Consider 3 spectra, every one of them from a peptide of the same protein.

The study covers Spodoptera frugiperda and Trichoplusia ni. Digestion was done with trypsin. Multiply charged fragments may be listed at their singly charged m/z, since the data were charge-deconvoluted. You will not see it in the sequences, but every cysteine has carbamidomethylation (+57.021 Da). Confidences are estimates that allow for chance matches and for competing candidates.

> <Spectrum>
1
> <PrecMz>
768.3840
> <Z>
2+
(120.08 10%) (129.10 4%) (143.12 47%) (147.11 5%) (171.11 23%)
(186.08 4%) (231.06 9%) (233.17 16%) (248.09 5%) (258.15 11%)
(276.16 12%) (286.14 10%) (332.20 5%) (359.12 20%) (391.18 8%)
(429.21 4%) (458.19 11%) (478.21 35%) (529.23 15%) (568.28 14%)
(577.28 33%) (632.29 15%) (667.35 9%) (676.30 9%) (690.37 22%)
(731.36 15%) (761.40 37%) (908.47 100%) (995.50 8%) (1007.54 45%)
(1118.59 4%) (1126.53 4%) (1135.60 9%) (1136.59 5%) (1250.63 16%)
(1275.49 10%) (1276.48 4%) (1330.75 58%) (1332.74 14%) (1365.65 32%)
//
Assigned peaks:
ion	m/z
y1	147.11
y2	276.16
y3	391.18
y4	478.21
y5	577.28
y6	690.37
y7	761.40
y8	908.47
y9	1007.54
y10	1135.60
y11	1250.63
y12	1365.65
b2	171.11
b3	286.14
b5	529.23
y1-H2O	129.10
a2	143.12
a3	258.15
int. DD	231.06
int. FAI	332.20
int. DDQ	359.12
int. VDDQ	458.19
imm F	120.08
Best match: AVDDQVFAIVSDEK [99%]

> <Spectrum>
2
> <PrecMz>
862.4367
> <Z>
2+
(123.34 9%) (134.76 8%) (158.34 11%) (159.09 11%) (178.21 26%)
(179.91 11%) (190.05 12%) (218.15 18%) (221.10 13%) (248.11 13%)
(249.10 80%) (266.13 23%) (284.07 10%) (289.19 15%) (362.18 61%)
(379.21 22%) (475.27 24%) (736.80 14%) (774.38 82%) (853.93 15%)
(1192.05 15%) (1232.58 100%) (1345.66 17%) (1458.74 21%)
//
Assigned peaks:
ion	m/z
y2	218.15
y3	289.19
y4	475.27
y7	774.38
y11	1232.58
y12	1345.66
y13	1458.74
b2	266.13
b3	379.21
b2-H2O	248.11
b2-NH3	249.10
b3-NH3	362.18
prec-NH3^2	853.93
imm W	159.09
Best match: QHLLSEELPSDWAAK [99%]

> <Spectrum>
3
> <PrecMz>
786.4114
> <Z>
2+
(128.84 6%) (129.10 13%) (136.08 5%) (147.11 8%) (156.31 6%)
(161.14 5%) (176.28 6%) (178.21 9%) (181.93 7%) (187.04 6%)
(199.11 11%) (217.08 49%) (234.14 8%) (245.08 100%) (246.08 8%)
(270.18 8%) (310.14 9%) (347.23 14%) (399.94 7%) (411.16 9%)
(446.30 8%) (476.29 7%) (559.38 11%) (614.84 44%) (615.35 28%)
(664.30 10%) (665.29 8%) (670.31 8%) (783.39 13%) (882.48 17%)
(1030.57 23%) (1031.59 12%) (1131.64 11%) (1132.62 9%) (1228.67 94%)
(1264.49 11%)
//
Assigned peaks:
ion	m/z
y1	147.11
y2	234.14
y3	347.23
y4	446.30
y5	559.38
y9	1030.57
y10	1131.64
y11	1228.67
y11^2	614.84
b2	245.08
y1-H2O	129.10
a2	217.08
int. PT	199.11
int. PTEENV	670.31
Best match: DEVPTEENVLVLSK [99%]

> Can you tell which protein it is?
Protein disulfide-isomerase (LOC113501048, A0A7E5WAY7, Trichoplusia ni).

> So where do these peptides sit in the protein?
DEVPTEENVLVLSK (18-31), AVDDQVFAIVSDEK (175-188), QHLLSEELPSDWAAK (351-365).

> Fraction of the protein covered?
They account for 43 of the protein's 494 residues (9%).